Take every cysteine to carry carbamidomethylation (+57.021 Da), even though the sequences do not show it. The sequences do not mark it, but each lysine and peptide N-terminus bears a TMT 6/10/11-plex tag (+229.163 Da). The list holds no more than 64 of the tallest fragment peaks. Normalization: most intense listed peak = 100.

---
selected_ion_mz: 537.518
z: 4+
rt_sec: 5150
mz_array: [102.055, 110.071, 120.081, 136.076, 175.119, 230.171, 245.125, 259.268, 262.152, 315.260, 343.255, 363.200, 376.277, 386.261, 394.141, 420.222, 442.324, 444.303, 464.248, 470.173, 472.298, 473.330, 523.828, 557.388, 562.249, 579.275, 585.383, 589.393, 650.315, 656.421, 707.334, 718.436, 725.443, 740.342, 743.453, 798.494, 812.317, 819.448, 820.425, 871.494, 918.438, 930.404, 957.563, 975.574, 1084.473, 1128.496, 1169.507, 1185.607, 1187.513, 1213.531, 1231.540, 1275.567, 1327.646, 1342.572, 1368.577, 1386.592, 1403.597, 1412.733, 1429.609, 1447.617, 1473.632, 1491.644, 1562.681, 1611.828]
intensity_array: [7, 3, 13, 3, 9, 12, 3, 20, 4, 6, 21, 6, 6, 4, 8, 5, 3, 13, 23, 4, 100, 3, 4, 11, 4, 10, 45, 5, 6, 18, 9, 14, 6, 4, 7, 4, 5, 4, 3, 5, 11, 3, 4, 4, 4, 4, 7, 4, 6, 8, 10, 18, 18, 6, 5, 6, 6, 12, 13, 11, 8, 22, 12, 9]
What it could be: no reliable match
Observed mass: 2146.043 Da

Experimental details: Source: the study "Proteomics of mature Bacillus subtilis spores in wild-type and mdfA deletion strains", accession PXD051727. Organism(s): Bacillus subtilis PY79. Recorded for this sample: strain: PY79; material: mature spores; extract: high pH reversed-phase peptide fraction; fraction: 4. Proteolytic enzyme: trypsin. Run on Orbitrap Fusion.